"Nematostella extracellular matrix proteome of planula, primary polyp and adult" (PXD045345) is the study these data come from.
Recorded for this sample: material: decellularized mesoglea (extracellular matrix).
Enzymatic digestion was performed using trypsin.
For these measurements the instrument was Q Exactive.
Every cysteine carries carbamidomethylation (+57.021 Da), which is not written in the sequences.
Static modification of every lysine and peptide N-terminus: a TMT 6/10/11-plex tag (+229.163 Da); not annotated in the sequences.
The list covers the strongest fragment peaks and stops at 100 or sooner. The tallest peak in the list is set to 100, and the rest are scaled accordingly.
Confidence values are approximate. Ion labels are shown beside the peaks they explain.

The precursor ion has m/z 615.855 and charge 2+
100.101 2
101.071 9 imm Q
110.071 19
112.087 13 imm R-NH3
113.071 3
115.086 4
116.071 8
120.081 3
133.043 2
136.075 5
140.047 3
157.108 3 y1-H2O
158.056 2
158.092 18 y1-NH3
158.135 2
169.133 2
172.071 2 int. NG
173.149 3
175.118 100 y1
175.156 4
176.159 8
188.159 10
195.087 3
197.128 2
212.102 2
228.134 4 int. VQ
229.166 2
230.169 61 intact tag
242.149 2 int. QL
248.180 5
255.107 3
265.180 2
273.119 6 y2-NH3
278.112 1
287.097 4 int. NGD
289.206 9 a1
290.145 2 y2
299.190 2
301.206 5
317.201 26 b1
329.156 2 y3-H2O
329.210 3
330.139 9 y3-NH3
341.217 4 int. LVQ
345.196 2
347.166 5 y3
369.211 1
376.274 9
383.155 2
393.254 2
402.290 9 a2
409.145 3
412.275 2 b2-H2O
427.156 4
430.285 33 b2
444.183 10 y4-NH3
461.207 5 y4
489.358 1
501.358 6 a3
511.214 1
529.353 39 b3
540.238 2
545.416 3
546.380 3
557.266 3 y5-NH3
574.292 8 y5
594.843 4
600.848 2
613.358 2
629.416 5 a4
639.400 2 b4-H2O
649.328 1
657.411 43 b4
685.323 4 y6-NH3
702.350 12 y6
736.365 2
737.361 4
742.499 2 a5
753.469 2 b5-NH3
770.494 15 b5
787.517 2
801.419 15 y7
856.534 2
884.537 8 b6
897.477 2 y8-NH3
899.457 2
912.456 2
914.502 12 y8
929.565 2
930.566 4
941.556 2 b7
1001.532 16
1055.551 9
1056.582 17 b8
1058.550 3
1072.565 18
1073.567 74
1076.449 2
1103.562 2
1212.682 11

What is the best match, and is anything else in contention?
* SLVQLNGDR, high

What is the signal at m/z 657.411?
m/z 657.411 is labelled b4, which refers to the first 4 residues (SLVQ), charge 1+.

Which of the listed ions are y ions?
y1, y2, y3, y4, y5, y6, y7 and y8.

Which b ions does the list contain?
b1, b2, b3, b4, b5, b6, b7 and b8.

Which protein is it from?
5'-nucleotidase (NEMVEDRAFT_v1g184899, A7S2K3), residues 349 to 357.